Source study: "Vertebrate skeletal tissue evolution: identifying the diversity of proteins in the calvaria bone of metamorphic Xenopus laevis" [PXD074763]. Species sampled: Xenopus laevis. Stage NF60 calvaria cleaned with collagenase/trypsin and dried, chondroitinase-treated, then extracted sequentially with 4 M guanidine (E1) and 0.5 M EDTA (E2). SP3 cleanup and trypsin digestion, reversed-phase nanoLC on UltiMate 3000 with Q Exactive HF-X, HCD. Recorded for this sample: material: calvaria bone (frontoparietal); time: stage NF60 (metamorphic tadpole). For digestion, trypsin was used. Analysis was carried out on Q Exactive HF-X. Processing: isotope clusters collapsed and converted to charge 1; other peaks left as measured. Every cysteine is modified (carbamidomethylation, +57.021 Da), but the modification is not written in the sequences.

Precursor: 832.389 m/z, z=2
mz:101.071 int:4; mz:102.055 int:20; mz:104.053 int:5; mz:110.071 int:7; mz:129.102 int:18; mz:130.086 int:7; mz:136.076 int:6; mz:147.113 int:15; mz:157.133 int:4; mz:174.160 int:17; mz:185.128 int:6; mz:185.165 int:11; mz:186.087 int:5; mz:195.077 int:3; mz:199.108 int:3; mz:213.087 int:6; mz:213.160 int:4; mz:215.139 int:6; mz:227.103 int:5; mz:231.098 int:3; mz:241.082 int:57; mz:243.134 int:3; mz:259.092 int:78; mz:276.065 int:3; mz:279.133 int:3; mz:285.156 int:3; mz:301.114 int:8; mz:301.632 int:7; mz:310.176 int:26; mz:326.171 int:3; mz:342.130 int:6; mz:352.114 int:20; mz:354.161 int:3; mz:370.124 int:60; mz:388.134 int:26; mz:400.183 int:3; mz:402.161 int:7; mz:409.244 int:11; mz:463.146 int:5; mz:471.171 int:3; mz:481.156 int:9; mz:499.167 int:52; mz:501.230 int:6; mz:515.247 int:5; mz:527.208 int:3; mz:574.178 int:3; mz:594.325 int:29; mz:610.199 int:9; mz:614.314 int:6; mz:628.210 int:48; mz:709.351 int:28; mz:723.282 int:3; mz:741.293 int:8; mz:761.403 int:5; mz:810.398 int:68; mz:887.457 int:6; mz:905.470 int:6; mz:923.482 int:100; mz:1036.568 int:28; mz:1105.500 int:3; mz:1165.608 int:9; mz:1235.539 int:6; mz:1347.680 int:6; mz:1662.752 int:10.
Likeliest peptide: [Gln->pyro-Glu]-QEEEEILTDGQVYK 99%
Chemical formula: C72H110N16O29
Monoisotopic mass: 1662.7625 Da
Intensity explained: 84%
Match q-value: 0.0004
Source protein: Uncharacterized protein LOC108704227 (LOC108704227, A0A8J0U4U7)
Protein positions: 135-148
Protein's organism: Xenopus laevis
Neutral mass: 1662.763 Da
Residues the ladder does not order: Q1-E2, G10-Q11
Matched peaks:
- y1, 147.113
- y2, 310.176
- y3, 409.244
- y5, 594.325
- y6, 709.351
- y7, 810.398
- y8, 923.482
- y9, 1036.568
- y10, 1165.608
- b2, 241.082
- b3, 370.124
- b4, 499.167
- b5, 628.210
- b6, 741.293
- y1-H2O, 129.102
- y1-NH3, 130.086
- y8-H2O, 905.470
- b3-H2O, 352.114
- b4-H2O, 481.156
- b5-H2O, 610.199
- b6-H2O, 723.282
- a2, 213.087
- a3, 342.130
- a4, 471.171
- int(GQ), 186.087
- int(LT), 215.139
- int(EE-CO), 231.098
- int(EI), 243.134
- int(EE), 259.092
- int(GQV), 285.156
- int(DGQ), 301.114
- int(EEE), 388.134
- int(DGQV), 400.183
- int(TDGQ), 402.161
- Imm-Q, 101.071
- Imm-E, 102.055
- Imm-Y, 136.076